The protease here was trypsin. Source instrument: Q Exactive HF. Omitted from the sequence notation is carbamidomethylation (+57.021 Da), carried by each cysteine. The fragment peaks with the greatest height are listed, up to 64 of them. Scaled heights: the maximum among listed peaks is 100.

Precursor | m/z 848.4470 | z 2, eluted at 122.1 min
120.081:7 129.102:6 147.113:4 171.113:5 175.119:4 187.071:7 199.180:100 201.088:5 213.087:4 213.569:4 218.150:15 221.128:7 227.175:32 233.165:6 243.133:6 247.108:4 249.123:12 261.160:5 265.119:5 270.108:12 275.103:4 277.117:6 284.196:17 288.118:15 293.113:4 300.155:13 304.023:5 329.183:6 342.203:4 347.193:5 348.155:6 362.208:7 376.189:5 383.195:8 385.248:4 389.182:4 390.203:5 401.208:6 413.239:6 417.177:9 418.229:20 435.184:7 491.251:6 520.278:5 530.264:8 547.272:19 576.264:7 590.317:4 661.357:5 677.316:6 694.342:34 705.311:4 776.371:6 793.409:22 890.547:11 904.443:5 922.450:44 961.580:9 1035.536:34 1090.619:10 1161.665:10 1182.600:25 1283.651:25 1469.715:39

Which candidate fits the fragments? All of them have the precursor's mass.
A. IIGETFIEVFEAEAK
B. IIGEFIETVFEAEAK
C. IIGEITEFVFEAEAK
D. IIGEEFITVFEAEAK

IIGETFIEVFEAEAK (A). Matches (b and y ions) = 16 for A, 12 for B, 12 for C and 12 for D.

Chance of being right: 0.99
Annotation:
120.081: immonium F
129.102: y1-18
147.113: y1
171.113: internal IG
187.071: internal GE
199.180: a2
201.088: internal EA
218.150: y2
221.128: internal TF-28
227.175: b2
233.165: internal FI-28
243.133: internal IE
249.123: internal TF
261.160: internal FI
270.108: internal GET-18
277.117: internal FE
284.196: b3
288.118: internal GET
300.155: internal IGE
329.183: y3-18
342.203: internal IEV
347.193: y3
348.155: internal FEA
362.208: internal TFI
376.189: internal EVF
390.203: internal FIE
413.239: b4
418.229: y4
435.184: internal GETF
491.251: internal ETFI
547.272: y5
661.357: b6
677.316: y6-17
694.342: y6
793.409: y7
904.443: y8-18
922.450: y8
1035.536: y9
1182.600: y10
1283.651: y11
1469.715: y13